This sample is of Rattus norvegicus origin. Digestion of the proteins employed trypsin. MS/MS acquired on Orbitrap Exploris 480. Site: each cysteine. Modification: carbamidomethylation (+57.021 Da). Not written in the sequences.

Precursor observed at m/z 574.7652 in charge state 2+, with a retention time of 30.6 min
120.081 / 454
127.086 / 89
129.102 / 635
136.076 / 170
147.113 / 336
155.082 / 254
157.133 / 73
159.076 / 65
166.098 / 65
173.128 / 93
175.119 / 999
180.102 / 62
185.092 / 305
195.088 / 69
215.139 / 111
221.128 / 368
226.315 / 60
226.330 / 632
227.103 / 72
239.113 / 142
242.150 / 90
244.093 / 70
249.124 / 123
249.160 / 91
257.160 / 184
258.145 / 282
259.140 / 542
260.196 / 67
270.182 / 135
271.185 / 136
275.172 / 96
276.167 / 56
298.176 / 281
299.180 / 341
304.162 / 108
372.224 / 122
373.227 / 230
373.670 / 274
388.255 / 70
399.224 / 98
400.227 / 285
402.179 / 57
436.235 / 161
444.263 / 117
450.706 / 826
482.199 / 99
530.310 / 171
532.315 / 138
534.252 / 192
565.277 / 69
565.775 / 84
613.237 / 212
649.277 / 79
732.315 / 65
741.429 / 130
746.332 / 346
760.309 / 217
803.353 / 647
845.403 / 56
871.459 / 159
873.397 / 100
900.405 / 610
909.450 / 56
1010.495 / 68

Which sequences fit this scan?
1) FTPGPDTEER: 99%

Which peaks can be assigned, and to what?
175.119  y1 +R
304.162  y2 +E
534.252  y4 +TE
649.277  y5 +D
746.332  y6 +P
373.670  y6^2+
803.353  y7 +G
402.179  y7^2+
900.405  y8 +P
450.706  y8^2+
249.124  b2 +FT
221.128  a2
120.081  Imm-F
Likely also present: HTDQMFLQK (2+, m/z 574.28): y1 147.113, b2 239.113, y2 275.172, y3 388.255, b4 482.199, b5 613.237, b6 760.309, b7 873.397, y7 909.450, y8 1010.495